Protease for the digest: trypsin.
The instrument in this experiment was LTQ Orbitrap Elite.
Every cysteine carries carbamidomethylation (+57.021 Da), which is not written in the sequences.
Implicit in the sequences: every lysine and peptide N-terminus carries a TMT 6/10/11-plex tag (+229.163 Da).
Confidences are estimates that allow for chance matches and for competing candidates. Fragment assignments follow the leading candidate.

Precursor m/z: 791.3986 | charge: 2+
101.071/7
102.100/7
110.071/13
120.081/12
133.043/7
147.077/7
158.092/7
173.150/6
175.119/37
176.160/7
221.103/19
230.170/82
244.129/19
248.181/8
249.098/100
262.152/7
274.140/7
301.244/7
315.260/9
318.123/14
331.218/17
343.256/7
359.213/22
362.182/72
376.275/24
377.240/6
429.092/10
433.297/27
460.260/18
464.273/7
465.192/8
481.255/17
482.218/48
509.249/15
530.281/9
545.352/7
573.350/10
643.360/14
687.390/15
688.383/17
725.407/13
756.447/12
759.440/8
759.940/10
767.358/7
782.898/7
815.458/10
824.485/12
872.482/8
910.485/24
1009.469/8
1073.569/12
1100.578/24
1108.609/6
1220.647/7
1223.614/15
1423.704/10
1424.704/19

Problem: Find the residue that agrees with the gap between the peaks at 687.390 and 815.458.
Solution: gap=128.068; residue=glutamine (Q); residue mass=128.059

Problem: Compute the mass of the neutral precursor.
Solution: The expression (m/z − 1.00728) × 2 evaluates to 1580.783 Da.

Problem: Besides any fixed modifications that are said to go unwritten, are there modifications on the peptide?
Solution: No modification to report.

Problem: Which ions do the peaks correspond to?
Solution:
m/z 101.071: imm(Q)
m/z 120.081: imm(F)
m/z 133.043: imm(C(cam))
m/z 158.092: y1-NH3
m/z 175.119: y1
m/z 230.170: cleaved tag
m/z 318.123: y2-NH3
m/z 331.218: a1
m/z 359.213: b1
m/z 460.260: b2
m/z 465.192: y3-NH3
m/z 482.218: y3
m/z 545.352: a3
m/z 573.350: b3
m/z 687.390: b4
m/z 767.358: y6
m/z 782.898: parent-NH3^2
m/z 815.458: b5
m/z 872.482: b6
m/z 1009.469: y8
m/z 1100.578: b8

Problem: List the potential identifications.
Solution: ETLNQGLDFCR
Estimated confidence: confident, 99%

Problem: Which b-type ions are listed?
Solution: b1, b2, b3, b4, b5, b6 and b8.

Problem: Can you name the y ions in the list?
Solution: y1, y3, y6 and y8.

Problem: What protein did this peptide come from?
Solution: Lanosterol synthase (Lss, P48450), residues 559 to 569.